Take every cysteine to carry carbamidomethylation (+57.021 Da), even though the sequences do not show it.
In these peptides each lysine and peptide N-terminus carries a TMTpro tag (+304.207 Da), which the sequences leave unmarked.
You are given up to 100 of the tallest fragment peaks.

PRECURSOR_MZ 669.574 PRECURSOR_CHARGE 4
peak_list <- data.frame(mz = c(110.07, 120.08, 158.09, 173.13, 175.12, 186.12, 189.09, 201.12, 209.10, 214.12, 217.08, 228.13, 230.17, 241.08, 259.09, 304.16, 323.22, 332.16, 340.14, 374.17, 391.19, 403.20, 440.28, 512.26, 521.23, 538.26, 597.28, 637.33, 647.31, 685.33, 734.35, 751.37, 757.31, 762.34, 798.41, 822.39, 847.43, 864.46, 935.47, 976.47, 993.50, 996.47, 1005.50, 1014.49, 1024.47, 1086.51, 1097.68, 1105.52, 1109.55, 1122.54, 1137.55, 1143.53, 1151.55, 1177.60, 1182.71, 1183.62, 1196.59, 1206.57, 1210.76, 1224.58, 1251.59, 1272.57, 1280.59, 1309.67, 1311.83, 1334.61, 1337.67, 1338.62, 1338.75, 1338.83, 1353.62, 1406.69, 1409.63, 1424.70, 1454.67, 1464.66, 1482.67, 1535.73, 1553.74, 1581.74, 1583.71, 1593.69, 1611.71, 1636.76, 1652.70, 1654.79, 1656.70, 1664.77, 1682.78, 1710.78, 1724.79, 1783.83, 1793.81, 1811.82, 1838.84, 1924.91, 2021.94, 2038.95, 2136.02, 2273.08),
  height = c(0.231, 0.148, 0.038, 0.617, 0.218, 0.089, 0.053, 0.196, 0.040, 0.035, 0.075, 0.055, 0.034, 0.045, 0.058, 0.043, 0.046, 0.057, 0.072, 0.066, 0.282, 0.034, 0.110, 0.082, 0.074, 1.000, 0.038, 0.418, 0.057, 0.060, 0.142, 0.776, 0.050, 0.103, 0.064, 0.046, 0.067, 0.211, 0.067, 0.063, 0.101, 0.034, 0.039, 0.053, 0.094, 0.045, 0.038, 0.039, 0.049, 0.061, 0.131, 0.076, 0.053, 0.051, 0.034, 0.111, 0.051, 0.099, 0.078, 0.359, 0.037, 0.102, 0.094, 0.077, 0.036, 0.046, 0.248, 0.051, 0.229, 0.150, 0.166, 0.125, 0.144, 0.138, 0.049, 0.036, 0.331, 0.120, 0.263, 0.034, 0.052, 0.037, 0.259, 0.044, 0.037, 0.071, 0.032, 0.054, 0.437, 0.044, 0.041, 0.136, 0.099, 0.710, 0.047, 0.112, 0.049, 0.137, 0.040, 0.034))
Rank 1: TVMAHGCYLSEEELNVFSER
Probability: 99%
Modified residues: only the fixed ones | Calculated mass: 2674.2692 Da | Bonds covered: 12 of 19 | Precursor neutral mass: 2674.267 Da
Peak identities:
| m/z | ion |
|---|---|
| 110.07 | H immonium |
| 120.08 | F immonium |
| 158.09 | y1-NH3 |
| 173.13 | internal LS-CO |
| 175.12 | y1 |
| 186.12 | internal NV-CO |
| 189.09 | internal SE-CO |
| 201.12 | internal LS |
| 209.10 | internal AH |
| 214.12 | internal NV |
| 217.08 | internal SE |
| 228.13 | internal LN |
| 241.08 | internal EE-H2O |
| 259.09 | internal EE |
| 304.16 | y2 |
| 340.14 | internal MAH |
| 374.17 | y3-NH3 |
| 391.19 | y3 |
| 521.23 | y4-NH3 |
| 538.26 | y4 |
| 637.33 | y5 |
| 734.35 | y6-NH3 |
| 751.37 | y6 |
| 847.43 | y7-NH3 |
| 864.46 | y7 |
| 976.47 | y8-NH3 |
| 993.50 | y8 |
| 1105.52 | y9-NH3 |
| 1122.54 | y9 |
| 1196.59 | a8 |
| 1206.57 | b8-H2O |
| 1224.58 | b8 |
| 1251.59 | y10 |
| 1309.67 | a9 |
| 1337.67 | b9 |
| 1338.62 | y11 |
| 1406.69 | b10-H2O |
| 1424.70 | b10 |
| 1535.73 | b11-H2O |
| 1553.74 | b11 |
| 1654.79 | a12 |
| 1664.77 | b12-H2O |
| 1682.78 | b12 |
| 1783.83 | a13 |
| 1793.81 | b13-H2O |
| 1811.82 | b13 |
| 1924.91 | b14 |
| 2021.94 | b15-NH3 |
| 2038.95 | b15 |

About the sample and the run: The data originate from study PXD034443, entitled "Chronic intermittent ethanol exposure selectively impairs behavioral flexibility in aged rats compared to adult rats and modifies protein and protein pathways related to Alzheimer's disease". Organism: Rattus norvegicus. The proteins were cleaved with trypsin. Instrument for these spectra: Q Exactive HF.